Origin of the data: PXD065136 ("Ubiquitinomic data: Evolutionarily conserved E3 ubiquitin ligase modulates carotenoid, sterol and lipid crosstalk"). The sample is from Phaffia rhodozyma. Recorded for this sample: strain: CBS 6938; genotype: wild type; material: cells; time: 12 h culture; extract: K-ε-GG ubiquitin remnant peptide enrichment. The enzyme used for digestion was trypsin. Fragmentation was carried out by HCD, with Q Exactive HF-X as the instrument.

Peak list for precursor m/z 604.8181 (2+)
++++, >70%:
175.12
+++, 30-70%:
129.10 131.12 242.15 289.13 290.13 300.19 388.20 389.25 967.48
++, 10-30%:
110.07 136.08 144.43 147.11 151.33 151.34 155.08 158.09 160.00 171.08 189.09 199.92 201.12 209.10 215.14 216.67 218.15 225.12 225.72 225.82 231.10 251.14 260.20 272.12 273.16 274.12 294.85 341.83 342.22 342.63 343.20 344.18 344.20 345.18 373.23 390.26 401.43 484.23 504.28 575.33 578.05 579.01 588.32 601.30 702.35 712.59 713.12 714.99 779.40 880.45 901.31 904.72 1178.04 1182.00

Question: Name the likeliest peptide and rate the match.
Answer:
  LQSTQFDK[GG]K, probability 0.99

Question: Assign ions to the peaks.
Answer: 147.11 -> y1 | 389.25 -> y2 | 504.28 -> y3 | 779.40 -> y5 | 880.45 -> y6 | 967.48 -> y7 | 242.15 -> b2 | 129.10 -> y1-18 | 225.12 -> b2-17

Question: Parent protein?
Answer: Translationally-controlled tumor protein homolog (A0A0F7SIL0), residues 73 to 81.

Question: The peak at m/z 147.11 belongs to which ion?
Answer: The ion observed at m/z 147.11 is y1. It represents the last residue (K), charge 1+.

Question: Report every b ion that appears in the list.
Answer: b2.

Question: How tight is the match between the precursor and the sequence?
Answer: The calculated m/z is 604.8171, so the error is +1.6 ppm.